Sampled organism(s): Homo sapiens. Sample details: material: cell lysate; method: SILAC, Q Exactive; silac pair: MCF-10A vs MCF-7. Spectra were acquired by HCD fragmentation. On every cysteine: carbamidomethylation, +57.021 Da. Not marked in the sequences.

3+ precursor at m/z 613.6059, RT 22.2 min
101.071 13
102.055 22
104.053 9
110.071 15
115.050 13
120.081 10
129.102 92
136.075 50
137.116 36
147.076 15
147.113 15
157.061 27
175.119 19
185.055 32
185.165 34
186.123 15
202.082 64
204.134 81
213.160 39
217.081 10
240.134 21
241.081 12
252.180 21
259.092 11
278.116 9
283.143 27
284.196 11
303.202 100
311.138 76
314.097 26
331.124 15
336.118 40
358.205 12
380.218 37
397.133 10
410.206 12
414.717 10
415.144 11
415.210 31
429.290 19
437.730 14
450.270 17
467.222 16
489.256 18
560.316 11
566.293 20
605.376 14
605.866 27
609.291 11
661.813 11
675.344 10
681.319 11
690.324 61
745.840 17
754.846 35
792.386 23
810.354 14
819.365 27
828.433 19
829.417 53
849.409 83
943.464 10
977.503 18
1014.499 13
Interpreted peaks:
467.22,y3
566.29,y4
792.39,y6
849.41,y7
977.50,y8
489.26,y8^2+
661.81,y11^2+
690.32,y12^2+
754.85,y13^2+
819.37,y14^2+
202.08,b2
331.12,b3
609.29,y10-H2O^2+
681.32,y12-H2O^2+
745.84,y13-H2O^2+
810.35,y14-H2O^2+
185.06,b2-NH3
314.10,b3-NH3
102.06,imm E
136.08,imm Y
Proposed peptide: SNEEGSEEKGPEVREY
Chance of being right: 99%
Calculated monoisotopic mass: 1837.7966 Da
Precursor mass error: -0.4 ppm
Protein's organism: Homo sapiens
Precursor neutral mass: 1837.796 Da
Stretches of unproven order: S1-N2, S6-E8, P11-E12, R14-Y16